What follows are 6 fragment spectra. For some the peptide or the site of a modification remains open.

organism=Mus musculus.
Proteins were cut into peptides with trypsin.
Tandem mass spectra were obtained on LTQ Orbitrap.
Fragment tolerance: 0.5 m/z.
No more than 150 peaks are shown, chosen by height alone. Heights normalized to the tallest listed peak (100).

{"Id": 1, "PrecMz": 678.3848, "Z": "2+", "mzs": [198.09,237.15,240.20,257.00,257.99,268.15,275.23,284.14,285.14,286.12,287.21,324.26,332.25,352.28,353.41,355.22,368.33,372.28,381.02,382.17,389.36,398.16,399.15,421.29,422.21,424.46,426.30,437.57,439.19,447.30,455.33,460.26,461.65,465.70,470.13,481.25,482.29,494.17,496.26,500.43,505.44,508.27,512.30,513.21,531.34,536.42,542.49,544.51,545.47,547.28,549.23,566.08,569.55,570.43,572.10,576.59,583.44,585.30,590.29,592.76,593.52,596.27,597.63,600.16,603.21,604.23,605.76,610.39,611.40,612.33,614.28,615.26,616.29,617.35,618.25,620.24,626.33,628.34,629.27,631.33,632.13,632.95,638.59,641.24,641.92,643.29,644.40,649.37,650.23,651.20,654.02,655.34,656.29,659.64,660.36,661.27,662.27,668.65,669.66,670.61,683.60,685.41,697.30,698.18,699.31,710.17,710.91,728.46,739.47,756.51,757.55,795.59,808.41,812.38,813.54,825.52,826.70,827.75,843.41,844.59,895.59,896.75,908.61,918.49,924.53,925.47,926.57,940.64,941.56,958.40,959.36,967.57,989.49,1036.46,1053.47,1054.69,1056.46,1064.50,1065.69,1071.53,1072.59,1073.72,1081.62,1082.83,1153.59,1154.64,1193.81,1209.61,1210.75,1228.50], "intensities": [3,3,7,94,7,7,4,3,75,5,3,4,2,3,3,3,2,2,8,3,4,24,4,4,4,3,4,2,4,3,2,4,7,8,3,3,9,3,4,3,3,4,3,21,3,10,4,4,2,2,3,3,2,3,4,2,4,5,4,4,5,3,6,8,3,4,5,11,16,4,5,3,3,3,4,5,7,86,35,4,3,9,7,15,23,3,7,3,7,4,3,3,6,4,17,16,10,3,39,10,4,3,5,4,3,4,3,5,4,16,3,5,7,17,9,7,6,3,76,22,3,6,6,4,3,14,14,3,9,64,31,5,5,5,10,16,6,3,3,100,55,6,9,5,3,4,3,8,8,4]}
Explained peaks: [(275.23, "y2 +KK"), (460.26, "y4 +AN"), (531.34, "y5 +A"), (628.34, "y6 +P"), (756.51, "y7 +K"), (843.41, "y8 +S"), (958.40, "y9 +D"), (1071.53, "y10 +L"), (536.42, "y10(2+)"), (285.14, "b2 +[Carbamidomethyl]-NI"), (398.16, "b3 +L"), (513.21, "b4 +D"), (600.16, "b5 +S"), (1081.62, "b10"), (1209.61, "b11 +K"), (268.15, "b2-17"), (496.26, "b4-17"), (1064.50, "b10-17"), (257.00, "a2"), (1053.47, "a10 or y10-18"), (669.66, "precursor-18(2+)"), (399.15, "b3 isotope"), (629.27, "y6 isotope"), (757.55, "y7 isotope"), (844.59, "y8 isotope"), (959.36, "y9 isotope"), (1072.59, "y10 isotope")]
Candidates, best first:
- [Carbamidomethyl]-NILDSKPAANKK - likely, 65%
- anything else - unlikely, 35%

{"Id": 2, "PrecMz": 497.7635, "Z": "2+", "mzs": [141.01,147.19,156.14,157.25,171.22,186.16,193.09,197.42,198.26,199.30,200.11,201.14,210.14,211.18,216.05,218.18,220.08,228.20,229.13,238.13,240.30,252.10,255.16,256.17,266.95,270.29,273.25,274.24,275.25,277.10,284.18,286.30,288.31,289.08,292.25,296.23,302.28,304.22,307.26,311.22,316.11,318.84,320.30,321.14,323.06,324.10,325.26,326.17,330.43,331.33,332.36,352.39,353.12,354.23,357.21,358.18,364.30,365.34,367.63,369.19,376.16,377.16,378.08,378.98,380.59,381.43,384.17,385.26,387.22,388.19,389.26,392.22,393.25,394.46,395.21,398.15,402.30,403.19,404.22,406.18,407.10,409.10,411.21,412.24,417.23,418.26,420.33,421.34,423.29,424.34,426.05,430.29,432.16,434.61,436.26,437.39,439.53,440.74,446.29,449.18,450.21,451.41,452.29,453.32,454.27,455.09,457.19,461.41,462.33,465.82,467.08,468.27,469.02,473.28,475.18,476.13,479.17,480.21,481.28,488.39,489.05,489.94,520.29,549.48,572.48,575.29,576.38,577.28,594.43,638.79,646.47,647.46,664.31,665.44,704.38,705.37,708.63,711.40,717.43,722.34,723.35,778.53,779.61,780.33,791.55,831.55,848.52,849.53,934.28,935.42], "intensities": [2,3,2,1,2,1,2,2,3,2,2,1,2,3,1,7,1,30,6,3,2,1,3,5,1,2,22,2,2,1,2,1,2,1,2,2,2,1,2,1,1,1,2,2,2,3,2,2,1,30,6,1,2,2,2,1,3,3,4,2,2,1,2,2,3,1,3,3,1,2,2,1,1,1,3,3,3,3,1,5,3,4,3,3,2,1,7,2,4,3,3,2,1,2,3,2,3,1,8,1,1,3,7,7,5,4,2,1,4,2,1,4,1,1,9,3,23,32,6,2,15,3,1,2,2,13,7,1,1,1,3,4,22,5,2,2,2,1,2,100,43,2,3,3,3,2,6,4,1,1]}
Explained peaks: [(147.19, "y1 +K"), (218.18, "y2 +A"), (331.33, "y3 +L"), (446.29, "y4 +D"), (575.29, "y5 +E"), (722.34, "y6 +F"), (273.25, "b2 +[Carbamidomethyl]-SK"), (420.33, "b3 +F"), (664.31, "b5 +ED"), (848.52, "b7 +LA"), (705.37, "y6-17"), (255.16, "b2-18"), (256.17, "b2-17"), (402.30, "b3-18"), (403.19, "b3-17"), (489.05, "precursor-18(2+)"), (421.34, "b3 isotope"), (665.44, "b5 isotope"), (723.35, "y6 isotope"), (849.53, "b7 isotope")]
Candidates, best first:
- [Carbamidomethyl]-SKFEDLAK - likely, 70%
- anything else - unlikely, 30%

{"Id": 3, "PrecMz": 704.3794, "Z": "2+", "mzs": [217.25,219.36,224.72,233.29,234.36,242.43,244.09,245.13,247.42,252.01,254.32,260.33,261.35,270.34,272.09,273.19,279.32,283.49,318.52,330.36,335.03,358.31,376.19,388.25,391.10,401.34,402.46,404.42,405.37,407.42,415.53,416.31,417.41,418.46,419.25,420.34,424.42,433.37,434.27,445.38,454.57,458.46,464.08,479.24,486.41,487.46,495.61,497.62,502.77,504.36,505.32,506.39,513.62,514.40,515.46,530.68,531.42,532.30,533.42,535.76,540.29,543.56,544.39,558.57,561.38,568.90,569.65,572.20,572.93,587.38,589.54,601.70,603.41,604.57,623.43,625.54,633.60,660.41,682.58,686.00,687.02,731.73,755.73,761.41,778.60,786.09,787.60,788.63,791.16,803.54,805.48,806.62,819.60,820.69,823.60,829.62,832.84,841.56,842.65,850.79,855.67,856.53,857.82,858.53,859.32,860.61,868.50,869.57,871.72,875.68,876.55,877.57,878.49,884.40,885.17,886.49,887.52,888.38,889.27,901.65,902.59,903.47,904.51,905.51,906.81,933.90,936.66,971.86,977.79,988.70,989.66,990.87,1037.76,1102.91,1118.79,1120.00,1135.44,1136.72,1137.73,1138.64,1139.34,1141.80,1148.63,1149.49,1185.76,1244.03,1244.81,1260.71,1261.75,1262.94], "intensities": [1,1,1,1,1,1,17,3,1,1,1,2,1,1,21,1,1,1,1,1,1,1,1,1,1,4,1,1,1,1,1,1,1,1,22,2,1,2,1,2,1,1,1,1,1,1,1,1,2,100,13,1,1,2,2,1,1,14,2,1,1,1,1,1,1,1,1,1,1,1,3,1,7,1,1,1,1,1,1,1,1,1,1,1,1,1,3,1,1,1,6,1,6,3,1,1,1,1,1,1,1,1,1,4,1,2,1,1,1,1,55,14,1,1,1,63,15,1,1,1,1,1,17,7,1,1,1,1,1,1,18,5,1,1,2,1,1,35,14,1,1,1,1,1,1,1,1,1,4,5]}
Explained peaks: [(504.36, "y4"), (603.41, "y5 +V"), (819.60, "y7 +DT"), (876.55, "y8 +G"), (989.66, "y9 +L"), (1136.72, "y10 +F"), (272.09, "b2 +[Carbamidomethyl]-DV"), (419.25, "b3 +F"), (532.30, "b4 +L"), (589.54, "b5 +G"), (805.48, "b7 +DT"), (904.51, "b8 +V"), (1261.75, "b11 +PFI"), (858.53, "y8-18"), (787.60, "b7-18"), (886.49, "b8-18"), (244.09, "a2"), (420.34, "b3 isotope"), (505.32, "y4 isotope"), (533.42, "b4 isotope"), (604.57, "y5 isotope"), (788.63, "b7-18 isotope"), (806.62, "b7 isotope"), (820.69, "y7 isotope"), (877.57, "y8 isotope"), (887.52, "b8-18 isotope"), (905.51, "b8 isotope"), (1137.73, "y10 isotope")]
Candidates, best first:
- [Carbamidomethyl]-DVFLGDTVPFIK - likely, 65%
- anything else - unlikely, 35%

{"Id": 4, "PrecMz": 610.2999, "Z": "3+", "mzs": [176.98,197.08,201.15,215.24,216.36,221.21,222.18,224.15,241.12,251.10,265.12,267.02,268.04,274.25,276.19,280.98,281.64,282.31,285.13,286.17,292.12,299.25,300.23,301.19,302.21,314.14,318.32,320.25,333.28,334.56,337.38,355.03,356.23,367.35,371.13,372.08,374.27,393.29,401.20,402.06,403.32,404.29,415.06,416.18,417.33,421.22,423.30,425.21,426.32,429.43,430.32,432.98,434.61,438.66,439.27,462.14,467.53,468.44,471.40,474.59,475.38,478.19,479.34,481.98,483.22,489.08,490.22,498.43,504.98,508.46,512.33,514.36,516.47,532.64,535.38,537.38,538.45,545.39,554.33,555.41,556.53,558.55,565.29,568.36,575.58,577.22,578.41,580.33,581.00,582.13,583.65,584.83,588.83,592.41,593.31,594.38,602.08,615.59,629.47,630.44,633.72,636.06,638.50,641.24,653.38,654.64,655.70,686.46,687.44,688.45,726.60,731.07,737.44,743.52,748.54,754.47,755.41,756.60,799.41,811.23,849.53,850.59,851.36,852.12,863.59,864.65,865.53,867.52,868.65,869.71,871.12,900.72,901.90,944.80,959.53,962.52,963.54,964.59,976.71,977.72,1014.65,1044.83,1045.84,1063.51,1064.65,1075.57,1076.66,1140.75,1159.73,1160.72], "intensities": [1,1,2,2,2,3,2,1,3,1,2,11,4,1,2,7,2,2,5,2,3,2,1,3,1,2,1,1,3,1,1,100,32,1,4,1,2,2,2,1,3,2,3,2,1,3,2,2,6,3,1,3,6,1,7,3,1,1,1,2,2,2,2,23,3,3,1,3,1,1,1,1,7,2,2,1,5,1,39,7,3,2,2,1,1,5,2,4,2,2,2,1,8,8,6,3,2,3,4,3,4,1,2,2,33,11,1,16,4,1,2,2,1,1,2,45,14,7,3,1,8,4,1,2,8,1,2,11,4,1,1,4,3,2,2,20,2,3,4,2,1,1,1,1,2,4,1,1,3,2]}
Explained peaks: [(439.27, "y3 +YTR"), (554.33, "y4 +D"), (653.38, "y5 +V"), (754.47, "y6 +T"), (867.52, "y7 +L"), (333.28, "b2 +[Carbamidomethyl]-FK"), (863.59, "b6"), (962.52, "b7 +V"), (481.98, "b7(2+)"), (1075.57, "b8 +L"), (538.45, "b8(2+)"), (588.83, "b9(2+) +T"), (849.53, "y7-18"), (555.41, "y4 isotope"), (755.41, "y6 isotope"), (850.59, "y7-18 isotope"), (864.65, "b6 isotope"), (868.65, "y7 isotope"), (963.54, "b7 isotope"), (1076.66, "b8 isotope")]
Candidates, best first:
- [Carbamidomethyl]-FKNWDDVLTVDYTR - likely, 70%
- anything else - unlikely, 30%

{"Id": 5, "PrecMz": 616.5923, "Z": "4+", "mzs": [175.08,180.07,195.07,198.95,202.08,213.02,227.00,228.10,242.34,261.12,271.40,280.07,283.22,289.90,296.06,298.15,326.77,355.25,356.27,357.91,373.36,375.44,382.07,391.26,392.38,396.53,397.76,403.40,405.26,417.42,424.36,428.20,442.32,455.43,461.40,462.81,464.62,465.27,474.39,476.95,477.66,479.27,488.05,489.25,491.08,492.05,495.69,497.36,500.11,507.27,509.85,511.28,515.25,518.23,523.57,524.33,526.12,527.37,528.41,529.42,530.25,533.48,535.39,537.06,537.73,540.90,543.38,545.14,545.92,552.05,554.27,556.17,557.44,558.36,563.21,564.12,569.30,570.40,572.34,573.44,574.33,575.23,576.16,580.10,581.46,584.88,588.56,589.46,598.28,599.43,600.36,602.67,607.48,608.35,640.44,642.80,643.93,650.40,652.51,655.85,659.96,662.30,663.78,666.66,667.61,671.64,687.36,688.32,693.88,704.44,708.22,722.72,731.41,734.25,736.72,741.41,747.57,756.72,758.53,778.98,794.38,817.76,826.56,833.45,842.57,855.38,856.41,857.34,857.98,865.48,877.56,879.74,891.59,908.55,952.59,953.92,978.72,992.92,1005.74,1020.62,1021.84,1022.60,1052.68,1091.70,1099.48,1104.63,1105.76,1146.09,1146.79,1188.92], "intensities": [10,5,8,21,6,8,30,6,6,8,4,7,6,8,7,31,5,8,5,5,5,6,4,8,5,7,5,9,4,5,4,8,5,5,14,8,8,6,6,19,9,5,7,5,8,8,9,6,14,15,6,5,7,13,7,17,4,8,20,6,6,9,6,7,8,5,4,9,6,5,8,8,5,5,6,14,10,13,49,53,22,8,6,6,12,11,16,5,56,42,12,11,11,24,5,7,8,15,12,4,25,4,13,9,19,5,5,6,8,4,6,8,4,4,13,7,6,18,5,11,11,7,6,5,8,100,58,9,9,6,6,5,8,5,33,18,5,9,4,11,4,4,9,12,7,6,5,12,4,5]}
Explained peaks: [(572.34, "y5"), (687.36, "y6 +D"), (758.53, "y7 +A"), (855.38, "y8 +P"), (952.59, "y9 +P"), (476.95, "y9(2+)"), (736.72, "y14(2+)"), (857.98, "y16(2+) +DK"), (227.00, "b2 +PE"), (298.15, "b3 +A"), (524.33, "b5 +PE"), (652.51, "b6 +K"), (1091.70, "b10"), (756.72, "b14(2+)"), (650.40, "b12-18(2+)"), (856.41, "y8 isotope")]
Candidates, best first:
- PEAPEKPDKVLLPPPPADKPAEK - confident, 99%
Elemental formula: C113H183N27O34
Calculated monoisotopic mass: 2462.3421 Da

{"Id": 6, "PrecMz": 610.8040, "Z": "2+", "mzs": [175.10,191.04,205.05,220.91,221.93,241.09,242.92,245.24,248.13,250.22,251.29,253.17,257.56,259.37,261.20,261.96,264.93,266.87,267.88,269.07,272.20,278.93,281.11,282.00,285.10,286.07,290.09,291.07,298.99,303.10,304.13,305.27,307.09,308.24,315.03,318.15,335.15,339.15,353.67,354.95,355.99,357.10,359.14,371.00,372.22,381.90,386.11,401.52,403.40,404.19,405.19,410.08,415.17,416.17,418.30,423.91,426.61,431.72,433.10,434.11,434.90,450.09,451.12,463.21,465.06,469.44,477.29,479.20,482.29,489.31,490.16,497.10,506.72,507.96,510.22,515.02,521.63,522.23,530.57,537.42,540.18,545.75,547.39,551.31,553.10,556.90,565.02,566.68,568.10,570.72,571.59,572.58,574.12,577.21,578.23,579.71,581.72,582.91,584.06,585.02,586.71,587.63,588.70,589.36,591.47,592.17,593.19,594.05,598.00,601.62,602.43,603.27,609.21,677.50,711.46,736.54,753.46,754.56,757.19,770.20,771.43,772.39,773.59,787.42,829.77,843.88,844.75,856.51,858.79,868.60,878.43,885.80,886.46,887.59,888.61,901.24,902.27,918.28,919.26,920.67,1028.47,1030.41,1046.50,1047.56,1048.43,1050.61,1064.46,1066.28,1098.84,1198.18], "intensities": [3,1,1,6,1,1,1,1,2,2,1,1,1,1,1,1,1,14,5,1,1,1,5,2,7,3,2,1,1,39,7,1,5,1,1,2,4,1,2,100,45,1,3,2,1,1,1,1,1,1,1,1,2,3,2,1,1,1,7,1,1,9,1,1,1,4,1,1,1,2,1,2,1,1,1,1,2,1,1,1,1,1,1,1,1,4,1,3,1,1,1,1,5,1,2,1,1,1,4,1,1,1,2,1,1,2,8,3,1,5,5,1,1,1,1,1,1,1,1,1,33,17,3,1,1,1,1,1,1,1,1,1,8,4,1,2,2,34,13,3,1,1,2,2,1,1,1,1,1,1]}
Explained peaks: [(175.10, "y1 +R"), (303.10, "y2 +K"), (771.43, "y6"), (886.46, "y7 +D"), (335.15, "b2 +[Carbamidomethyl]-NY"), (450.09, "b3 +D"), (918.28, "b7"), (285.10, "y2-18"), (318.15, "b2-17"), (433.10, "b3-17"), (307.09, "a2"), (434.11, "b3-17 isotope"), (451.12, "b3 isotope"), (772.39, "y6 isotope"), (887.59, "y7 isotope"), (919.26, "b7 isotope")]
Candidates, best first:
- [Carbamidomethyl]-NYDPQKDKR - possible, 60%
- anything else - possible, 40%